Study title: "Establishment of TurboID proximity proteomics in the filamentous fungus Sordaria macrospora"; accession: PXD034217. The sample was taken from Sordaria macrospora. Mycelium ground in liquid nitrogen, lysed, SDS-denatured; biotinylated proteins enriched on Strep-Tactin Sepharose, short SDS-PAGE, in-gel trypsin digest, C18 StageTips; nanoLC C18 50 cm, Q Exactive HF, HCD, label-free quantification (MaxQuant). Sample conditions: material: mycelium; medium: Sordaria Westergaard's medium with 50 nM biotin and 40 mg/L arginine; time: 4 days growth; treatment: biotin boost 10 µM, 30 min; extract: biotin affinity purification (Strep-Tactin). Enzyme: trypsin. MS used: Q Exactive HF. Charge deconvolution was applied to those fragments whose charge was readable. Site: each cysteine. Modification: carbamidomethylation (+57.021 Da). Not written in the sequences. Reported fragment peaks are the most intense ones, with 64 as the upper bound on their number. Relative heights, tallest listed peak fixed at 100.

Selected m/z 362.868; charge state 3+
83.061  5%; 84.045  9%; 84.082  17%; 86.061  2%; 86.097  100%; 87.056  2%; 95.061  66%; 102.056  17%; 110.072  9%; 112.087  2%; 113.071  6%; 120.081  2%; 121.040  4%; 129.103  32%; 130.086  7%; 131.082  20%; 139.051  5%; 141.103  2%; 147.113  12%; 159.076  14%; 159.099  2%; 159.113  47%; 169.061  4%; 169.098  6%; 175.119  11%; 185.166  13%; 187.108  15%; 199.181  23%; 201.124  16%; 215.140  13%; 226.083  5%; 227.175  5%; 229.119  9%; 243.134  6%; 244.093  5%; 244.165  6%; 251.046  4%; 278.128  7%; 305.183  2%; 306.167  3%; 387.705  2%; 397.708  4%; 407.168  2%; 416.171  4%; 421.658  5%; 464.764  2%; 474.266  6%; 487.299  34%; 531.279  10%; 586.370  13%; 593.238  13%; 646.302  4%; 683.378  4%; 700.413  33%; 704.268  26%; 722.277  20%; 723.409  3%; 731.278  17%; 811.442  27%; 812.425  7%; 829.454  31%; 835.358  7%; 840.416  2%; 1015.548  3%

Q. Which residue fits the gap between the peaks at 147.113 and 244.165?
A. Spacing 97.052 -> proline (P), residue mass 97.053.

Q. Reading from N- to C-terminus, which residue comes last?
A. That is lysine (K).

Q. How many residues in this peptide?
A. 10 residues.

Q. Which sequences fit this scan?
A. ASVENVSRPK
Certainty: almost certain

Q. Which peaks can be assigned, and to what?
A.
immonium E-H2O: 84.045
immonium K-NH3: 84.082
immonium N: 87.056
immonium E: 102.056
immonium R-NH3: 112.087
y1-H2O: 129.103
y1-NH3: 130.086
a2: 131.082
y1: 147.113
b2: 159.076
y2: 244.165
y8++: 464.764
y4: 487.299
y5: 586.370
y6-NH3: 683.378
y6: 700.413
y7-H2O: 811.442
y7-NH3: 812.425
y7: 829.454
y9: 1015.548

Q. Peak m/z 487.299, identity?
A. The ion at m/z 487.299 is y4, corresponding to the last 4 residues (SRPK), charge 1+.